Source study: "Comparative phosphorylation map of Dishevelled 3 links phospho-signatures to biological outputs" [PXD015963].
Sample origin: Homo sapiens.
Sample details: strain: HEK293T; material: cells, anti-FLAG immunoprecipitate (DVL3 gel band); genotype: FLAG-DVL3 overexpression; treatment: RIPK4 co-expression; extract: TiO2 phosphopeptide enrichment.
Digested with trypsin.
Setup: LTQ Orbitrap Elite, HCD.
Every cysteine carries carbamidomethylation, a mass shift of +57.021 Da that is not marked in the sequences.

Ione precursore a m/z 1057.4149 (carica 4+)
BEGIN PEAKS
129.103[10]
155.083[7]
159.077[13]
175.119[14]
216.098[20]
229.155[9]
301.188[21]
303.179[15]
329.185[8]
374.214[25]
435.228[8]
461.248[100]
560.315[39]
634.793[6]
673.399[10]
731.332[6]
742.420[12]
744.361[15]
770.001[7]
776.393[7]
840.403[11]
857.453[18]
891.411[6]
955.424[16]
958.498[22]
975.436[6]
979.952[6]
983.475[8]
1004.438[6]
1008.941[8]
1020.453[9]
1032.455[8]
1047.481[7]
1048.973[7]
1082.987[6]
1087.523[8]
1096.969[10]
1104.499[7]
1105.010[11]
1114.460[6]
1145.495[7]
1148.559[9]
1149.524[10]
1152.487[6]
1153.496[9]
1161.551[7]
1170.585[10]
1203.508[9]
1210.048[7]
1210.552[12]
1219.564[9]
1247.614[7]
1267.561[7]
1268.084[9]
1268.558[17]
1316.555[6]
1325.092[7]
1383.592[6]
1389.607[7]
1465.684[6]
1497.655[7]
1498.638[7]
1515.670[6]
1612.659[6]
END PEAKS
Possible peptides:
* TGGIGDSRPPS[+79.9663]FHPHAGGGS[+79.9663]QENLDNDT[+79.9663]ETDS[+79.9663]LVSAQR 85%
* TGGIGDS[+79.9663]RPPSFHPHAGGGS[+79.9663]QENLDNDT[+79.9663]ETDS[+79.9663]LVSAQR 5%
Mods: phosphorylation on S11, phosphorylation on S20, phosphorylation on T28 and phosphorylation on S32
Elemental formula: C160H252N52O75P4
Bond coverage: 14 of 37
Measured neutral mass: 4225.630 Da
Labelled peaks under the best match: y(4) = 461.248, y(5) = 560.315, y(3) = 374.214, y(9)-H3PO4 = 958.498, a(4) = 301.188, b(3) = 216.098, y(8)-H3PO4 = 857.453, y(11)-H3PO4 = 1268.558, y(8) = 955.424, y(2) = 303.179, b(8) = 744.361, y(1) = 175.119, b(2) = 159.077, y(7)-H3PO4 = 742.420, b(24)-H3PO4++ M+1 = 1210.552, y(7) = 840.403, y(6) = 673.399, b(23)-H3PO4++ = 1153.496, b(4) = 329.185, y(10)-H3PO4 = 1087.523, b(25)-H3PO4++ = 1267.561, b(24)-H3PO4++ = 1210.048, b(13) = 1389.607, y(12)-H3PO4 = 1383.592, b(25)++ = 1316.555, y(14)-H3PO4 = 1612.659